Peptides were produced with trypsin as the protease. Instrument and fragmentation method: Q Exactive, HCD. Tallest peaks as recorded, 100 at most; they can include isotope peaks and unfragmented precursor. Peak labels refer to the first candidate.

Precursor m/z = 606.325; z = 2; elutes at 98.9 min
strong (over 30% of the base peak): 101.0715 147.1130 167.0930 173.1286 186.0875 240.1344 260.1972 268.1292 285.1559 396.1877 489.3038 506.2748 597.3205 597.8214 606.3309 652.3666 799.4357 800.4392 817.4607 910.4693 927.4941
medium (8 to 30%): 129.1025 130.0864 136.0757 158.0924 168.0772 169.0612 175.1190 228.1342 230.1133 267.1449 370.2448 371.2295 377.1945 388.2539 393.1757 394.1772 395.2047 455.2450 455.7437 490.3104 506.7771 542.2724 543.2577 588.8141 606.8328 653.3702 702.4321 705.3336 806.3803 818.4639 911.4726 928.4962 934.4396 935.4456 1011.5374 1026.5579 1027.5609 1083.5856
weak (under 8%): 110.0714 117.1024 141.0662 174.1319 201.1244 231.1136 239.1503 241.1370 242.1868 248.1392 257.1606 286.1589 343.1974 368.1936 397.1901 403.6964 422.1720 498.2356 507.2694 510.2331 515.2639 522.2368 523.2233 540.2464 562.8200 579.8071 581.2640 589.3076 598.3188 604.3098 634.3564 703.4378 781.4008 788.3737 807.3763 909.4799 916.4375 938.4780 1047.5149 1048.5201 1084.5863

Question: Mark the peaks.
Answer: 101.0715 is a1, 129.1025 is y1-H2O, 130.0864 is y1-NH3, 136.0757 is immonium Y, 147.1130 is y1, 158.0924 is a2, 168.0772 is b2-H2O, 169.0612 is b2-NH3, 186.0875 is b2, 228.1342 is internal-VQ, 230.1133 is internal-TQ, 242.1868 is y2-H2O, 257.1606 is a3, 260.1972 is y2, 267.1449 is b3-H2O, 268.1292 is b3-NH3, 285.1559 is b3, 286.1589 is b3 iso1, 343.1974 is internal-TQL, 370.2448 is y3-H2O, 371.2295 is y3-NH3, 388.2539 is y3, 393.1757 is internal-YTQ, 395.2047 is b4-H2O, 396.1877 is b4-NH3, 397.1901 is b4-NH3 iso1, 455.2450 is y7-H2O^2, 455.7437 is y7-H2O^2 iso1, 489.3038 is y4, 490.3104 is y4 iso1, 540.2464 is internal-QFYT, 542.2724 is b5-H2O, 543.2577 is b5-NH3, 597.3205 is p-H2O^2, 597.8214 is p-H2O^2 iso1, 598.3188 is p-H2O^2 iso2, 634.3564 is y5-H2O, 652.3666 is y5, 653.3702 is y5 iso1, 705.3336 is b6-H2O, 799.4357 is y6, 800.4392 is y6 iso1, 806.3803 is b7-H2O, 807.3763 is b7-H2O iso1, 909.4799 is y7-H2O, 910.4693 is y7-NH3, 911.4726 is y7-NH3 iso1, 927.4941 is y7, 928.4962 is y7 iso1, 934.4396 is b8-H2O, 935.4456 is b8-H2O iso1, 1026.5579 is y8, 1027.5609 is y8 iso1, 1083.5856 is y9, 1084.5863 is y9 iso1

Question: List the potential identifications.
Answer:
1. QGVQFYTQLK (0.99)

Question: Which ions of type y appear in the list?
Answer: y1, y2, y3, y4, y5, y6, y7, y8 and y9.